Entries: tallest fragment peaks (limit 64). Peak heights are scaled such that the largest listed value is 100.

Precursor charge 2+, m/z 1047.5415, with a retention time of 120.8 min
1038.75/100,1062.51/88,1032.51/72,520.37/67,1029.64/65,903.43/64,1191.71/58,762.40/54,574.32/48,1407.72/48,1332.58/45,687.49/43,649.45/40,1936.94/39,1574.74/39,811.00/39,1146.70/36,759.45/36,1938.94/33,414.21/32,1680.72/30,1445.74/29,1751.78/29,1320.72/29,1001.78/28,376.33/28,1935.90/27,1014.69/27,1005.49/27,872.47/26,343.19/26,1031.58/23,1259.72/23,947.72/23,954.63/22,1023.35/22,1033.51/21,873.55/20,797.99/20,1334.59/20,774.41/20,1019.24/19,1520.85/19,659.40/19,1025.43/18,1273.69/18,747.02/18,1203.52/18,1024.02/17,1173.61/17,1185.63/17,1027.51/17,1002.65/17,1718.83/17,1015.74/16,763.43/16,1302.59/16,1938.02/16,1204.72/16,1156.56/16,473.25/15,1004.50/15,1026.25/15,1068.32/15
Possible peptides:
1. [TMT6plex]-LAC[Carbamidomethyl]LSEEGNEIESGK[TMT6plex] [99%]
Modified residues: a TMT 6/10/11-plex tag on the N-terminus, carbamidomethylation on C3 and a TMT 6/10/11-plex tag on K15
Molecular formula: C82[13C]8H150N20[15N]2O32S
Theoretical neutral mass: 2093.0716 Da
Share of listed intensity explained: 61%
Species: Homo sapiens
Measured neutral mass: 2093.068 Da
Ions assigned: 376.33 (y1), 520.37 (y3), 649.45 (y4), 762.40 (y5), 1005.49 (y7), 1062.51 (y8), 1191.71 (y9), 1320.72 (y10), 1407.72 (y11), 1520.85 (y12), 1680.72 (y13), 1751.78 (y14), 343.19 (b1), 414.21 (b2), 574.32 (b3), 687.49 (b4), 774.41 (b5), 903.43 (b6), 1032.51 (b7), 1203.52 (b9), 1332.58 (b10), 1445.74 (b11), 1574.74 (b12), 1718.83 (b14), 1173.61 (y9-H2O), 1302.59 (y10-H2O), 1185.63 (b9-H2O), 659.40 (a4), 1004.50 (a7), 1038.75 (p-H2O(2+)), 763.43 (y5 iso1), 1033.51 (b7 iso1)

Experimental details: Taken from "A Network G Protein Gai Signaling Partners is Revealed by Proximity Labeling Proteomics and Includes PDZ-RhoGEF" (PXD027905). This one is from Homo sapiens. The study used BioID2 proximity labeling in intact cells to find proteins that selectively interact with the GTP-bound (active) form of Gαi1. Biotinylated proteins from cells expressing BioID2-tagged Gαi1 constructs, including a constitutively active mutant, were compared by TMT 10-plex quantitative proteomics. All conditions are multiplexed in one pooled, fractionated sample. Digested with trypsin. Fragmentation by CID; spectra measured on Orbitrap Fusion. Expect fragment mass errors of up to 0.5 m/z.